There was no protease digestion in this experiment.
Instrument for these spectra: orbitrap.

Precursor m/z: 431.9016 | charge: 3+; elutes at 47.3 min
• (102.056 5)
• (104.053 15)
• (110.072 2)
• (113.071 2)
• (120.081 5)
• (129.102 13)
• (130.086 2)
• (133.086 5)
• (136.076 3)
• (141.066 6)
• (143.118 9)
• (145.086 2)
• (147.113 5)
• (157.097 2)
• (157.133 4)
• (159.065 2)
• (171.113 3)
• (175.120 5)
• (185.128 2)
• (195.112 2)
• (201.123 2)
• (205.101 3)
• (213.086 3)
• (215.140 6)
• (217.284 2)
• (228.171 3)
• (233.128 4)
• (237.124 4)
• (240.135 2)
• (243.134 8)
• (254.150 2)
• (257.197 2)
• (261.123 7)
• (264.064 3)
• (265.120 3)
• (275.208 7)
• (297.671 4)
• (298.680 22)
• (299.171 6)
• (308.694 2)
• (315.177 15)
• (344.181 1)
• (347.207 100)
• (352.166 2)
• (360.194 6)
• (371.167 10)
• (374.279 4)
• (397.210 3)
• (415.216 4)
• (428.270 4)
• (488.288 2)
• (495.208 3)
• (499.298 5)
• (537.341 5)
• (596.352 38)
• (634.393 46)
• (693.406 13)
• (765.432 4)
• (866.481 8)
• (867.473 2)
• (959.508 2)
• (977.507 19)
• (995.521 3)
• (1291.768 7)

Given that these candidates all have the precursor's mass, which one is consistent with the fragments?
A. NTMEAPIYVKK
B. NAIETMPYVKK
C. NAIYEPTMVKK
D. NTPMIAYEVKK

Option B.

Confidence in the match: near certain, 99%
Fragment ions: imm. E at 102.056 | imm. M at 104.053 | y1-H2O at 129.102 | y1-NH3 at 130.086 | imm. Y at 136.076 | y1 at 147.113 | y2-H2O at 257.197 | y2 at 275.208 | b3 at 299.171 | internal IET at 344.181 | internal PYV at 360.194 | y3 at 374.279 | internal AIET at 415.216 | internal PYVK at 488.288 | y4 at 537.341 | y5 at 634.393 | y6 at 765.432 | y7 at 866.481 | y8-H2O at 977.507 | y8 at 995.521